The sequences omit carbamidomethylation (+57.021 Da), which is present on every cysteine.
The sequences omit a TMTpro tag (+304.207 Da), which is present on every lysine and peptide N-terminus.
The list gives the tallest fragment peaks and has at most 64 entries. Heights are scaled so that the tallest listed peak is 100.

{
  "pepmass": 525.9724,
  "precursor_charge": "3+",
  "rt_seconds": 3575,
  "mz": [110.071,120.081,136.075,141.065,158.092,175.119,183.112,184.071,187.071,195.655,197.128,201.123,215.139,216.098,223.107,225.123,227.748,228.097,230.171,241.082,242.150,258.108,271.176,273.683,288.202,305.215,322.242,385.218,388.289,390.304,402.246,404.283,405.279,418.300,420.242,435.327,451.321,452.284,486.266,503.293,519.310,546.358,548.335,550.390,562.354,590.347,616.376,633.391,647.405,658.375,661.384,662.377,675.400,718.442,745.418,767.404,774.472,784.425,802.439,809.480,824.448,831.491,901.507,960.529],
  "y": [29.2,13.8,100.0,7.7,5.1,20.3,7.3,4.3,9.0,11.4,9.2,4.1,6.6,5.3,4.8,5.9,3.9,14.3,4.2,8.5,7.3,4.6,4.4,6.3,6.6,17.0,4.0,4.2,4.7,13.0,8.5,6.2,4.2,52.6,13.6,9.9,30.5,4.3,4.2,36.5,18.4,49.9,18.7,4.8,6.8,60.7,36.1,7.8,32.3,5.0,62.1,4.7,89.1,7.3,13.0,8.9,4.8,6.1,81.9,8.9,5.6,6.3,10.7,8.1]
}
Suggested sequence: IQEVGEITNLR (confident)
PTMs: only the fixed ones | Elemental formula: C62[13C]7H119N17[15N]2O22 | Share of listed intensity explained: 51% | Bonds covered: 10 of 10 | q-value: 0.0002 | From protein: Laminin subunit beta-3 (LAMB3, Q13751) | Residues: 208-218 | Species: Homo sapiens | Neutral mass: 1574.895 Da
Interpreted peaks: 175.119 y1, 288.202 y2, 402.246 y3, 503.293 y4, 616.376 y5, 745.418 y6, 802.439 y7, 901.507 y8, 418.300 b1, 546.358 b2, 675.400 b3, 774.472 b4, 831.491 b5, 960.529 b6, 158.092 y1-NH3, 271.176 y2-NH3, 385.218 y3-NH3, 486.266 y4-NH3, 784.425 y7-H2O, 658.375 b3-NH3, 390.304 a1, 647.405 a3, 187.071 internal GE, 197.128 internal IT-H2O, 215.139 internal IT, 216.098 internal TN, 258.108 internal QE, 305.215 intact tag

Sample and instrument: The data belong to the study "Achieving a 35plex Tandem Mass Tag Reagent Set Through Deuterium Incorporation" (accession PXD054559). The sample originates from Homo sapiens. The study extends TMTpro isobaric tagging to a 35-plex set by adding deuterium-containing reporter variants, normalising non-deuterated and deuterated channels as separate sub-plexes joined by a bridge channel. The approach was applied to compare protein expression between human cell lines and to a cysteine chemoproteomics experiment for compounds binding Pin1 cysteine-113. Digestion was done with trypsin. Frag. method: HCD.